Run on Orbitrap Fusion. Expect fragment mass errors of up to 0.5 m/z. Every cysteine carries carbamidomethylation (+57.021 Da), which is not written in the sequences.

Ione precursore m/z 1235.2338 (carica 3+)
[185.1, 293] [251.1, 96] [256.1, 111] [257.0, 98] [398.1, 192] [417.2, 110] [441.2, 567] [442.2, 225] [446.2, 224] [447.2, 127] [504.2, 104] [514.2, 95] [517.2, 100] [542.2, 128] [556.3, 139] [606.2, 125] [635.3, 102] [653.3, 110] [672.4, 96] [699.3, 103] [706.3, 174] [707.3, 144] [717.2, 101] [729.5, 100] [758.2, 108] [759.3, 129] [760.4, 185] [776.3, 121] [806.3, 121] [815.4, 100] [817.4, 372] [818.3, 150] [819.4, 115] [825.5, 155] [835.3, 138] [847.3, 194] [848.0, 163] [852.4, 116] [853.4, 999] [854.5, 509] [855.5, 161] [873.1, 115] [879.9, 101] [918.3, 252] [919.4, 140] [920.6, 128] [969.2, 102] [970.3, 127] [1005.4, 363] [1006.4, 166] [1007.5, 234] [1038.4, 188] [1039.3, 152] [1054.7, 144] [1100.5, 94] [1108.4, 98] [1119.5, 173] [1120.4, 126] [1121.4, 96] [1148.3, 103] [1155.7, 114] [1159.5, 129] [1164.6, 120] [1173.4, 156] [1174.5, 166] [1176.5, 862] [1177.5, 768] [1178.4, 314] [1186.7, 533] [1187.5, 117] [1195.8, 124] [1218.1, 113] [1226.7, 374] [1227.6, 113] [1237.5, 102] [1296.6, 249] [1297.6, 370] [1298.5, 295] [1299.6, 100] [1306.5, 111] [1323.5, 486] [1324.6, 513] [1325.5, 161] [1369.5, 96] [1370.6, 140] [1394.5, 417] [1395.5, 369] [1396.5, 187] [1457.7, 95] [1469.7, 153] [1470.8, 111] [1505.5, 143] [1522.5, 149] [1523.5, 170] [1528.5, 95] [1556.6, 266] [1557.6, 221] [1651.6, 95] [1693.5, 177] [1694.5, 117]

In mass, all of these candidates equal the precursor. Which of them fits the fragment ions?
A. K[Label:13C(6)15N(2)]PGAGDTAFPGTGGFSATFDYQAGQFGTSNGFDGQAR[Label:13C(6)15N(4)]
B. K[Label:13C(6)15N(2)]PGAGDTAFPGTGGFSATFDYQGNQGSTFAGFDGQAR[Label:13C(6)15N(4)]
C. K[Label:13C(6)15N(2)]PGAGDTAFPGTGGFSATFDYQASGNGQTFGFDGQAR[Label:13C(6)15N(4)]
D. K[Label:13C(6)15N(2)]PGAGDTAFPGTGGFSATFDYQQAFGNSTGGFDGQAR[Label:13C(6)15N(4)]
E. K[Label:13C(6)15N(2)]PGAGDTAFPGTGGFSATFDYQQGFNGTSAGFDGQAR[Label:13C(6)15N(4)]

K[Label:13C(6)15N(2)]PGAGDTAFPGTGGFSATFDYQQAFGNSTGGFDGQAR[Label:13C(6)15N(4)], option D. Count the b and y ions that match: 19 for A, 18 for B, 16 for C, 24 for D and 19 for E.

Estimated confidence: 99%
Labelled peaks: 185.1 y1, 256.1 y2, 441.2 y4, 556.3 y5, 760.4 y7, 817.4 y8, 918.3 y9, 1005.4 y10, 1119.5 y11, 1176.5 y12, 1323.5 y13, 1394.5 y14, 1522.5 y15, 1038.4 y19++, 635.3 b7, 706.3 b8, 853.4 b9, 1007.5 b11, 504.2 b11++, 1108.4 b12, 1369.5 b15, 1155.7 b23++, 1306.5 y13-NH3, 517.2 b6-NH3, 835.3 b9-H2O, 442.2 y4 iso1, 818.3 y8 iso1, 854.5 b9 iso1, 919.4 y9 iso1, 1006.4 y10 iso1, 1120.4 y11 iso1, 1177.5 y12 iso1, 1395.5 y14 iso1, 1523.5 y15 iso1